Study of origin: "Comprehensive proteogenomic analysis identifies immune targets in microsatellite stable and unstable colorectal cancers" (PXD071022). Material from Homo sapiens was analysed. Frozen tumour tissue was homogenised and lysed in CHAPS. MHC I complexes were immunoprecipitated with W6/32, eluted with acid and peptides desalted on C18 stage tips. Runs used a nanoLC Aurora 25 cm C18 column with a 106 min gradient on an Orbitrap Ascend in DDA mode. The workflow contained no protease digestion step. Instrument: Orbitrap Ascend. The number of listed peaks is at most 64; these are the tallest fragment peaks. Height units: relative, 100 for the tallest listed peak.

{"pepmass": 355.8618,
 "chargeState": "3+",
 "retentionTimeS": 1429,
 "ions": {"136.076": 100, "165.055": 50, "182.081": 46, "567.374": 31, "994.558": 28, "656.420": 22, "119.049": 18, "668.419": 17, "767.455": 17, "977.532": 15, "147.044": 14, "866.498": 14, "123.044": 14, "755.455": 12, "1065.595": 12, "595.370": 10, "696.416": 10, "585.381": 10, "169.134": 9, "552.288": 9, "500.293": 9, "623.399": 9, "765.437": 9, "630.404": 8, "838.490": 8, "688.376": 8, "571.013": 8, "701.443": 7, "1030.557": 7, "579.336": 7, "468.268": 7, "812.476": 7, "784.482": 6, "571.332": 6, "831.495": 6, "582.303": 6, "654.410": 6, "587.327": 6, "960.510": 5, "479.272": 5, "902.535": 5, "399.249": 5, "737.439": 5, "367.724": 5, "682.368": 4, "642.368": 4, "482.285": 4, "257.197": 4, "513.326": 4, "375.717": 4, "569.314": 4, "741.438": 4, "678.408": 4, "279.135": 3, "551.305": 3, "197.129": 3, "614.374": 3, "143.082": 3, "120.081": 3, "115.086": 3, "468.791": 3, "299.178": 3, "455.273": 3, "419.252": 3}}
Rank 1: RKNPVTSTY
Probability: 99%
Modifications: none; Formula: C46H76N14O15; Calculated mass: 1064.5615 Da; Mass error: +2.0 ppm; Explained intensity: 37%; Bond coverage: 4 of 8; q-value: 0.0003; Precursor neutral mass: 1064.564 Da; Stretches of unproven order: R1-N3, P4-V5, S7-T8
Interpreted peaks: {"182.08": "y1 +Y", "399.25": "b3 +RKN", "595.37": "b5 +PV", "696.42": "b6 +T", "479.27": "b4-NH3", "678.41": "b6-H2O", "765.44": "b7-H2O", "866.50": "b8-H2O", "567.37": "a5", "668.42": "a6", "136.08": "immonium Y"}